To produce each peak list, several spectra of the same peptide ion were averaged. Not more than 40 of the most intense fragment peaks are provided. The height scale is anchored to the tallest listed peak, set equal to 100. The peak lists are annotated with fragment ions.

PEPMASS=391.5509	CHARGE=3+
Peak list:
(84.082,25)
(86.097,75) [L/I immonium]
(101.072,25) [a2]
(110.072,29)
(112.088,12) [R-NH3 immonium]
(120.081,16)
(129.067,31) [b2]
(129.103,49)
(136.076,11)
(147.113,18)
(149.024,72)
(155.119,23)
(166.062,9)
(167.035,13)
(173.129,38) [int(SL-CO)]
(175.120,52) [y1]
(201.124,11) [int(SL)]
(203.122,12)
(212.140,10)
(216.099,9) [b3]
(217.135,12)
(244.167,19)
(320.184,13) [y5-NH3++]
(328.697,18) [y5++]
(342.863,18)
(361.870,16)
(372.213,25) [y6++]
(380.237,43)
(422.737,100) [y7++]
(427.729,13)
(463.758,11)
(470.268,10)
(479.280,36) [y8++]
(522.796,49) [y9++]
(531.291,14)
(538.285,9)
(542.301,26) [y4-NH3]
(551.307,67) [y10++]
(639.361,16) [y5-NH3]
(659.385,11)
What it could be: {"AGSLTSPLRDR": "99%"}
Modifications: none | Formula: C48H85N17O17 | Theoretical neutral mass: 1171.6309 Da | Explained intensity: 57% | Bond coverage: 7 of 10 | Protein's organism: Escherichia coli | Order taken from the database: P7-D10

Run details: The biological material was derived from Escherichia coli. Which fragmentation method? HCD.